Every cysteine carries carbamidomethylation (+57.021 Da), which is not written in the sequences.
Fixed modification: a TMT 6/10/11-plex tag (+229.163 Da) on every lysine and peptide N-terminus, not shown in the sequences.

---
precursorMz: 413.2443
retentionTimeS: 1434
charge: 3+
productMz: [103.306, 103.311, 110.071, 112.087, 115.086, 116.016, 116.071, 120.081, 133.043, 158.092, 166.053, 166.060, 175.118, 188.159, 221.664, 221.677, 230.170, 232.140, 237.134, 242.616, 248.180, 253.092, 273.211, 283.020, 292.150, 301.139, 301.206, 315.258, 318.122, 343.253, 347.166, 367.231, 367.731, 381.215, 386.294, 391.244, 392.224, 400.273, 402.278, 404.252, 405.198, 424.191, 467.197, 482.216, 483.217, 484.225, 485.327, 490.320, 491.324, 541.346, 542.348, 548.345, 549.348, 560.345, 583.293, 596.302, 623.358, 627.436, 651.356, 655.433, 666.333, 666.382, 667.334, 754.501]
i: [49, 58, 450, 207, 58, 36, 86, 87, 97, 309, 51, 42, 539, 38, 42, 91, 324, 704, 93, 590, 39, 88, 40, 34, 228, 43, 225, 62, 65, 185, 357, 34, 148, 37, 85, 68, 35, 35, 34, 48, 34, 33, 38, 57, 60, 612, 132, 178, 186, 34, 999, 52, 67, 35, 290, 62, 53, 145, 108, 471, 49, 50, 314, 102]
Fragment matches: y1+ (175.118); y2+ (232.140); y3+ (347.166); y4+ (484.225); y4++ (242.616); y5+ (583.293); y5++ (292.150); b1+ (301.206); b3+ (485.327); b4+ (542.348); b5+ (655.433); b6+ (754.501); y1-NH3+ (158.092); y4-NH3+ (467.197); a1+ (273.211); a2+ (386.294); a5+ (627.436); VH internal (237.134); HD internal (253.092); immonium H (110.071); immonium R-NH3 (112.087); cleaved tag (230.170)
Top candidate: ALAGIVHDGR
Conf.: confident
PTMs: only the fixed ones
Molecular formula: C51[13C]4H93N16[15N]O15
Monoisotopic mass: 1236.7142 Da
Precursor mass error: -2.5 ppm
Share of listed intensity explained: 70%
Bond coverage: 8 of 9
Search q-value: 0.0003
Source protein: 2-amino-3,7-dideoxy-D-threo-hept-6-ulosonate synthase (DQK91_05050, A0A6P1ZKA1)
Protein positions: 245-254
Observed mass: 1236.711 Da
Order not fixed by the main ion series: L2-A3

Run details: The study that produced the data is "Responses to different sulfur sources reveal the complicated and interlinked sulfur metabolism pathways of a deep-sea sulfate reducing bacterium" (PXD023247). The sample comes from Oceanidesulfovibrio marinus. Recorded for this sample: run type: fraction series; strain: CS1; material: cells. The protease used was trypsin. The instrument in this experiment was Q Exactive Plus; ions were fragmented by HCD.